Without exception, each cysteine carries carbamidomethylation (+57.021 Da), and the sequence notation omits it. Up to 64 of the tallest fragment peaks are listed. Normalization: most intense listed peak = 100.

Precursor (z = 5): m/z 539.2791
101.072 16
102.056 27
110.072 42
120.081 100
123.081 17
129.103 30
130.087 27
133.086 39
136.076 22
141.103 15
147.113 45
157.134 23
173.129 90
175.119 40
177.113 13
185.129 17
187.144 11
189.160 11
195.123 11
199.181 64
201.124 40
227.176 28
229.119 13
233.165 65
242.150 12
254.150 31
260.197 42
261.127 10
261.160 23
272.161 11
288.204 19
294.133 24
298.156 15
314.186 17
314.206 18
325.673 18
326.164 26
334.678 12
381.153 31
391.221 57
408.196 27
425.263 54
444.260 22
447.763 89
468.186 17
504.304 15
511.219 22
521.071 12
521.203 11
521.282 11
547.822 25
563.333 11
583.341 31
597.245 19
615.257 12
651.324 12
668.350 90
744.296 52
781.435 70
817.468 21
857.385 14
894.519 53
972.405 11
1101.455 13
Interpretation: DQHSFELDEK[+114.0429]ALASILLQDHIR
Certainty: 99%
Chemical formula: C117H186N34O39
Theoretical neutral mass: 2691.3616 Da
Mass error: -0.9 ppm
Cleavages seen: 16 of 21
From protein: Atlastin-3 (ATL3, Q6DD88)
Neutral mass: 2691.359 Da
Order taken from the database: D1-H3, K10-L12, Q18-D19
Explained peaks:
ion	m/z
immonium F	120.081
int(SI-CO)	173.129
y5	668.350
y7²⁺	447.763
y6	781.435
int(IL-CO)	199.181
y6²⁺	391.221
y3	425.263
y7	894.519
b6	744.296
immonium H	110.072
int(SI)	201.124
y1	175.119
int(LAS-H2O)	254.150
b3	381.153
y10²⁺	583.341
int(IL)	227.176
immonium E	102.056
y5-NH3²⁺	326.164
y9²⁺	547.822
int(AL-CO)	157.134
y2	288.204
b5-H2O	597.245
int(SIL)	314.206
y5-H2O²⁺	325.673
int(K[+114.0429]A)	314.186
int(AL)	185.129
b4	468.186
immonium Q	101.072
y8²⁺	504.304
b7	857.385
b9	1101.455
int(LD)	229.119
y5²⁺	334.678
b5	615.257
int(LQ)	242.150
y5-NH3	651.324
int(LAS)	272.161
b8	972.405

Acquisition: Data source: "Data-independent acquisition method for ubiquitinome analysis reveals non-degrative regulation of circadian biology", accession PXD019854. The sample was prepared from Homo sapiens. Sample details: strain: U2OS; material: cells; treatment: MG132 (proteasome inhibitor); dose: 10 µM; time: 4 h; medium: DMEM with 10% fetal bovine serum; extract: diGly (K-ε-GG) antibody enrichment; fraction: pool P1. Proteolysis was carried out with trypsin. MS/MS on Q Exactive, fragmentation by HCD.